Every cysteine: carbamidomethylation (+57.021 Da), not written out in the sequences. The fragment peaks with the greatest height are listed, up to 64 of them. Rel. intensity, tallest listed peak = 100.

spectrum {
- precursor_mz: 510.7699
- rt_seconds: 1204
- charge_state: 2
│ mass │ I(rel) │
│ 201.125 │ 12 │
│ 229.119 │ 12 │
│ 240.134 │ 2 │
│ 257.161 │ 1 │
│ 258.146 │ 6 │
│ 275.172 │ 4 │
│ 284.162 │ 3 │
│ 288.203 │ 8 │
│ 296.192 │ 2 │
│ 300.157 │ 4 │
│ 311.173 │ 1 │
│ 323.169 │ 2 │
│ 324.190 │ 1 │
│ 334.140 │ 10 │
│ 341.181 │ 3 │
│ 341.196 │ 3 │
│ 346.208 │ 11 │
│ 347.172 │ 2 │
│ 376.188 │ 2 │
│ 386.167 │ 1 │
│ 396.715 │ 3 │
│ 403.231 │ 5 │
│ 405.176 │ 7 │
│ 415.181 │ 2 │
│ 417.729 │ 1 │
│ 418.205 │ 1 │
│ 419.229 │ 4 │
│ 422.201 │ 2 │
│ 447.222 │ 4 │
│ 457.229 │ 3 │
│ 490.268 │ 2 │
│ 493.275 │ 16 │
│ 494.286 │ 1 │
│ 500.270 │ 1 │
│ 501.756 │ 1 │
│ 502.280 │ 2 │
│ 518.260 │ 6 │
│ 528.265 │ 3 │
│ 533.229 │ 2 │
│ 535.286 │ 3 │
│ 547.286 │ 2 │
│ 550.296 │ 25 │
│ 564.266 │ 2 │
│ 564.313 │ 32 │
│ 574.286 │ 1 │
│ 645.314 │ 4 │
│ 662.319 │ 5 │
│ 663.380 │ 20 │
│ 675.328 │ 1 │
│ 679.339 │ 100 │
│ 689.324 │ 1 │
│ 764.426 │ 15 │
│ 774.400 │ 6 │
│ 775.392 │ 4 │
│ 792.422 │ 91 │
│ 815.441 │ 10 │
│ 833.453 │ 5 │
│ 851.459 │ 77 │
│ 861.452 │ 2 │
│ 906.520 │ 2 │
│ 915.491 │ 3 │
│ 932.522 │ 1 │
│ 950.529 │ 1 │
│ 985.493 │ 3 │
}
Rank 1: DLLDAFAQK (99%)
Modified residues: none
Formula: C46H73N11O15
Theoretical neutral mass: 1019.5288 Da
Precursor mass error: -3.4 ppm
Share of listed intensity explained: 59%
Bonds covered: 6 of 8
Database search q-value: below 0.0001
Protein match: Isoleucine--tRNA ligase (ileS, B2UM84)
Residues: 272-280
Observed mass: 1019.525 Da
Order taken from the database: D1-L2, Q8-K9
Marked peaks: y2 (275.172); y3 (346.208); y4 (493.275); y5 (564.313); y6 (679.339); y7 (792.422); y7^2 (396.715); b2 (229.119); b4 (457.229); b5 (528.265); b6 (675.328); y2-H2O (257.161); y2-NH3 (258.146); y5-NH3 (547.286); y6-NH3 (662.319); y7-NH3 (775.392); b3-H2O (324.190); a2 (201.125); a5 (500.270); internal-LDA (300.157); internal-DAF (334.140); internal-FAQ (347.172); internal-DAFA (405.176); internal-AFAQ (418.205); internal-LDAF (447.222)
Another precursor seems to contribute: AVSTLFDLR, 2+, precursor 511.29. Ions: y2 (288.203); y3 (403.231); y4 (550.296); y5 (663.380); y6 (764.426); y7 (851.459); y8 (950.529)

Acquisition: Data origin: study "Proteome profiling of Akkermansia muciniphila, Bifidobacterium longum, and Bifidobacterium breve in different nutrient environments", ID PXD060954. Species of origin: Akkermansia muciniphila ATCC BAA-835. Protease for the digest: trypsin. Measurements were performed with timsTOF Pro as the instrument.